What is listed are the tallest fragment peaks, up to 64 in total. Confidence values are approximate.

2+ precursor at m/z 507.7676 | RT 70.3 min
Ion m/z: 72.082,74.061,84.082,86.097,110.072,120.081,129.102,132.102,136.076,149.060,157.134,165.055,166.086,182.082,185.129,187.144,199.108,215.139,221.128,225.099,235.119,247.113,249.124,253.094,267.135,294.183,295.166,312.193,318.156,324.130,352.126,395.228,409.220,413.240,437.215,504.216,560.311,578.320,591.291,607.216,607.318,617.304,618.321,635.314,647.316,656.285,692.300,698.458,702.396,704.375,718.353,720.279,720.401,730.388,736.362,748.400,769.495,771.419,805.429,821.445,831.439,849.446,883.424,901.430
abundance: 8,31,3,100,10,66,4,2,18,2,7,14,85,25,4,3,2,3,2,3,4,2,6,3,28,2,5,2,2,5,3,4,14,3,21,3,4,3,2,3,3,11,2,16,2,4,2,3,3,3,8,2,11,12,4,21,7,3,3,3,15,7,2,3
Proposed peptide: IADHPTLTF
Reliability: high
Molecular formula: C47H71N11O14 | Precursor mass error: +2.4 ppm | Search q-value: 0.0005 | From protein: Sorting nexin-7 (SNX7, Q9UNH6) | Neutral mass: 1013.521 Da | Order not shown by the fragments: I1-A2, D3-H4, P5-T6
Annotation: 166.086 y1+, 267.135 y2+, 578.320 y5+, 185.129 b2+, 437.215 b4+, 635.314 b6+, 748.400 b7+, 849.446 b8+, 249.124 y2-H2O+, 560.311 y5-H2O+, 883.424 y8-H2O+, 617.304 b6-H2O+, 730.388 b7-H2O+, 831.439 b8-H2O+, 157.134 a2+, 409.220 a4+, 607.318 a6+, 720.401 a7+, 187.144 internal TL-CO, 199.108 internal PT, 215.139 internal TL, 225.099 internal DH-CO, 235.119 internal HP, 253.094 internal DH, 294.183 internal PTL-H2O, 312.193 internal PTL, 324.130 internal ADH, 413.240 internal PTLT, 74.061 T immonium, 86.097 L/I immonium, 110.072 H immonium, 120.081 F immonium

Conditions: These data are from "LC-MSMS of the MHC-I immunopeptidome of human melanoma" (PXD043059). The sample was obtained from Homo sapiens. Recorded for this sample: extract: MHC class I immunoprecipitated peptides. Enzyme field: none; sample not digested. MS instrument: orbitrap.